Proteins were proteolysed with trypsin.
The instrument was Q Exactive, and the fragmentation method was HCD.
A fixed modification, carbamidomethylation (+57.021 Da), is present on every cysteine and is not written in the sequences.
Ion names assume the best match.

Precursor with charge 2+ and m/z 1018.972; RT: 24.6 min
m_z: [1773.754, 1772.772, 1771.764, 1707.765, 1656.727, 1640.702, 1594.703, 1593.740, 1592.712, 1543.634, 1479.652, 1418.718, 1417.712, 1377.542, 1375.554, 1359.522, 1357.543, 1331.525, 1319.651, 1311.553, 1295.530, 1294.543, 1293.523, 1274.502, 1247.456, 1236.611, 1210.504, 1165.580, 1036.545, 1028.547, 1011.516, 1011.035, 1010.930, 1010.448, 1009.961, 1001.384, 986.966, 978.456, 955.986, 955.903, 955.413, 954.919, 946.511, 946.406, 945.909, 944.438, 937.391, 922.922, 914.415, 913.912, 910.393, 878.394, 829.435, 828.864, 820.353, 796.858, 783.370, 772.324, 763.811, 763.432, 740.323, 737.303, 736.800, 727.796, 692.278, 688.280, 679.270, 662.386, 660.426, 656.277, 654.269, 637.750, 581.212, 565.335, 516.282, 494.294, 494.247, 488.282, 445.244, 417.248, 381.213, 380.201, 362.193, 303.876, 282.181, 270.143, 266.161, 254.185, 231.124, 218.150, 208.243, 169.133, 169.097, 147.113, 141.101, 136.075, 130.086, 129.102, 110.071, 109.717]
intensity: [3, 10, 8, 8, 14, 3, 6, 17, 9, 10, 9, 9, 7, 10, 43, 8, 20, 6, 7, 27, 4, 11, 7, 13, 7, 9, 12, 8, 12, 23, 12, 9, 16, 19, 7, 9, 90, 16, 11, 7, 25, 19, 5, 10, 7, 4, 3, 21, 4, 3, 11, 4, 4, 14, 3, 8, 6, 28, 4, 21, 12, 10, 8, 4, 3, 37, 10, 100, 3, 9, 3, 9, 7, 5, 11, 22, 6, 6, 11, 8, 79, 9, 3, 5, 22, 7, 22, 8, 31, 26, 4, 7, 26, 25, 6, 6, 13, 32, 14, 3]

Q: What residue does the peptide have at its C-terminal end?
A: Lysine (K).

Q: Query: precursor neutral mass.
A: 2035.929 Da, from (m/z − 1.00728) × 2.

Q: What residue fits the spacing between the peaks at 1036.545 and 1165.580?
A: gap=129.035; residue=glutamate (E); residue mass=129.043

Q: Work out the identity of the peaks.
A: 147.113 y1; 218.150 y2; 381.213 y3; 494.294 y4; 565.335 y5; 662.386 y6; 763.432 y7; 1036.545 y9; 1165.580 y10; 1236.611 y11; 1771.764 y15; 954.919 y16 2+; 266.161 b2; 380.201 b3; 494.247 b4; 654.269 b5; 1001.384 b8; 581.212 b9 2+; 1274.502 b10; 637.750 b10 2+; 1375.554 b11; 688.280 b11 2+; 736.800 b12 2+; 1543.634 b13; 772.324 b13 2+; 1656.727 b14; 828.864 b14 2+; 910.393 b15 2+; 945.909 b16 2+; 129.102 y1-H2O; 130.086 y1-NH3; 1319.651 y12-CH4SO; 1593.740 y14-CH4SO; 1640.702 y14-NH3; 1707.765 y15-CH4SO; 922.922 y16-CH4SO 2+; 946.406 y16-NH3 2+; 362.193 b3-H2O; 1210.504 b10-CH4SO; 1311.553 b11-CH4SO; 1357.543 b11-H2O; 679.270 b11-H2O 2+; 727.796 b12-H2O 2+; 763.811 b13-NH3 2+; 820.353 b14-NH3 2+; 937.391 b16-NH3 2+; 986.966 precursor-CH4SO 2+; 1009.961 precursor-H2O 2+; 1010.448 precursor-NH3 2+; 141.101 internal PA-CO; 169.097 internal PA; 270.143 internal TPA; 282.181 internal PAI; 445.244 internal PAIY; 516.282 internal PAIYA; 110.071 imm(H); 136.075 imm(Y); 737.303 b12 2+ M+1; 955.413 y16 2+ M+1; 1772.772 y15 M+1

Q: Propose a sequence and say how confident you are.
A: KHNNCM[Oxidation]AECLTPAIYAK
Confidence: confident, 99%
Lower-ranked matches: none

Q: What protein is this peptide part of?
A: Creatine kinase S-type, mitochondrial (CKMT2, P17540), residues 59 to 75.

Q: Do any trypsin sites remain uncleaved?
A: Uncut after K1; total 1.

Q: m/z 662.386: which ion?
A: It is y6 at m/z 662.386: the last 6 residues (PAIYAK), charge 1+.

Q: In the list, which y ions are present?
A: y1, y2, y3, y4, y5, y6, y7, y9, y10, y11, y15 and y16.